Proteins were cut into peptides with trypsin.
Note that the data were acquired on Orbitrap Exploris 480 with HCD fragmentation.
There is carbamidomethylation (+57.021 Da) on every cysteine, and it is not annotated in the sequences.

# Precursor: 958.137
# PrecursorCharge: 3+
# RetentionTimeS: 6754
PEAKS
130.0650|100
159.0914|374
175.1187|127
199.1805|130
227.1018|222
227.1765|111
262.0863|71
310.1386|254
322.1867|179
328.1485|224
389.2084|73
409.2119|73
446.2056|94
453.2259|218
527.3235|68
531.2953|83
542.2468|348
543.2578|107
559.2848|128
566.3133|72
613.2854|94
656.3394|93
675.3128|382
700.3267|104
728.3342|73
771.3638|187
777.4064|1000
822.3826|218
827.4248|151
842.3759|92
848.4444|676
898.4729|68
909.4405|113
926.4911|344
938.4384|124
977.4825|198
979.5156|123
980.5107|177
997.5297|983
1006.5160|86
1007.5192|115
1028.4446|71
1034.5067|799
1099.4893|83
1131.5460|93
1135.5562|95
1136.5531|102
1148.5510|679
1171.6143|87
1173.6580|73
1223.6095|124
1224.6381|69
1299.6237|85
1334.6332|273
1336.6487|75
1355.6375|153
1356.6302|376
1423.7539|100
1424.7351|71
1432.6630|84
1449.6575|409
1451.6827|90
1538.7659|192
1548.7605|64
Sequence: LLDGKGNEVAPETVDWNGEAPNLMFR (toss-up); LIDGKGNEVAPETVDWNGEAPNLMFR (toss-up)
Leucine and isoleucine cannot be told apart here.
Measured neutral mass: 2871.389 Da
Peak assignments, assuming the first: 159.0914 (Imm-W); 175.1187 (y1); 199.1805 (a2); 227.1018 (internal-PE); 227.1765 (b2); 310.1386 (internal-PET-H2O); 322.1867 (y2); 328.1485 (internal-PET); 389.2084 (y6 2+); 453.2259 (y3); 527.3235 (b5); 542.2468 (internal-PETVD); 566.3133 (y4); 777.4064 (y6); 827.4248 (b8); 848.4444 (y7); 926.4911 (b9); 938.4384 (y16 2+); 977.4825 (y8); 979.5156 (b10-H2O); 980.5107 (b10-NH3); 997.5297 (b10); 1034.5067 (y9); 1148.5510 (y10); 1334.6332 (y11); 1423.7539 (b14); 1449.6575 (y12); 1538.7659 (b15)
Probably mixed in: ALM[+15.9949]NLGYEALFPAEACK, 2+, precursor 957.46. Ions: 446.2056 (b4); 675.3128 (y6); 822.3826 (y7); 1355.6375 (y12)